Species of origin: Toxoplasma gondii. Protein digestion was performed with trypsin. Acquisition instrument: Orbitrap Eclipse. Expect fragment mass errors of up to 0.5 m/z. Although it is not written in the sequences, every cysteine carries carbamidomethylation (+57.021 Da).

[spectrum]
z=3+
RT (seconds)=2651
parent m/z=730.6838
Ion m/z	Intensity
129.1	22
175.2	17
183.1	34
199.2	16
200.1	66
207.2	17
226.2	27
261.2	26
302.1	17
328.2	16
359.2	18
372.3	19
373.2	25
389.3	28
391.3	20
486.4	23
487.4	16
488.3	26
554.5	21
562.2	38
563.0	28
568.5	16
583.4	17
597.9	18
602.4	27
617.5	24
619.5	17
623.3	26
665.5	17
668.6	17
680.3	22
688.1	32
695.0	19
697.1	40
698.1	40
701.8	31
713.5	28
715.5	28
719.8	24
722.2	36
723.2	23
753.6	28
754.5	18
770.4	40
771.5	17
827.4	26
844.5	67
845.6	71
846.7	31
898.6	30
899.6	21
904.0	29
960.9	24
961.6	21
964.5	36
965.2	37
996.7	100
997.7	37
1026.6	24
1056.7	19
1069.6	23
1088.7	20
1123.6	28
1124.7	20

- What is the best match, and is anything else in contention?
  * AQADDALIGTM[Oxidation]KDPQLDSER (prob. 0.99)

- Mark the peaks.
  * 175.2 = y1
* 391.3 = y3
* 619.5 = y5
* 844.5 = y7
* 668.6 = y11^2
* 697.1 = y12^2
* 753.6 = y13^2
* 845.6 = y15^2
* 960.9 = y17^2
* 200.1 = b2
* 722.2 = b14^2
* 373.2 = y3-H2O
* 1069.6 = y9-H2O
* 713.5 = b14-H2O^2
* 602.4 = y5-NH3 or y16^3
* 827.4 = y7-NH3 or a9

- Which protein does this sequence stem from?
  Ubiquinol cytochrome c oxidoreductase, putative (TGME49_320220, A0A125YZC1), residues 399 to 418.

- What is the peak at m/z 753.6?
  Peak m/z 753.6 -> y13^2: the last 13 residues (IGTMKDPQLDSER), charge 2+.